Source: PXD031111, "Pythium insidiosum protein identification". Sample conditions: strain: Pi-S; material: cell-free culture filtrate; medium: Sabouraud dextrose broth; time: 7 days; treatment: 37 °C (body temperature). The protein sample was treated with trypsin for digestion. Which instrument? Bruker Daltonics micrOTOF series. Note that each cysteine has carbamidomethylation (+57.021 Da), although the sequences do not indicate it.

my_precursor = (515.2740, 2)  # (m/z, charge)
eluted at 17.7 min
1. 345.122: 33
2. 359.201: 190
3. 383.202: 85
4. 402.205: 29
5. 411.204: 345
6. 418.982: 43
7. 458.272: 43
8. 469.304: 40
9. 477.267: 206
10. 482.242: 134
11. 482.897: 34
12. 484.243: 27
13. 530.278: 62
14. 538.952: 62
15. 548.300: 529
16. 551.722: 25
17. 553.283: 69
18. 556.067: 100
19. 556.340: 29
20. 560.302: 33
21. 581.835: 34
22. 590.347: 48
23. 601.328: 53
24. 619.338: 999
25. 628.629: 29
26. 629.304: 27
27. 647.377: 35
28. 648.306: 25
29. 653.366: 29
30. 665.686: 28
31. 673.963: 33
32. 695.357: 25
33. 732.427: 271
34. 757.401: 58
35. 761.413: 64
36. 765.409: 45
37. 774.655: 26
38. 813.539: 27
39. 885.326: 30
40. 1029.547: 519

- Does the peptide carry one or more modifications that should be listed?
  Yes, list cyclisation to pyroglutamate on the N-terminus.

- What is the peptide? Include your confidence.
  #1 [-17.0265]-QWLAASDKK [99%]

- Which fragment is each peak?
  y4 (477.267), y5 +A (548.300), y6 +A (619.338), y7 +L (732.427), b3 +[-17.0265]-QWL (411.204), b4 +A (482.242), b5 +A (553.283), y6-H2O (601.328), a3 (383.202)

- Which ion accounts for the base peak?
  m/z 619.338 corresponds to y6, i.e. the last 6 residues (AASDKK), charge 1+.

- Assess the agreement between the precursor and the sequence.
  Theoretical m/z 515.2718; mass error +4.2 ppm.

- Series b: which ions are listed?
  b3, b4 and b5.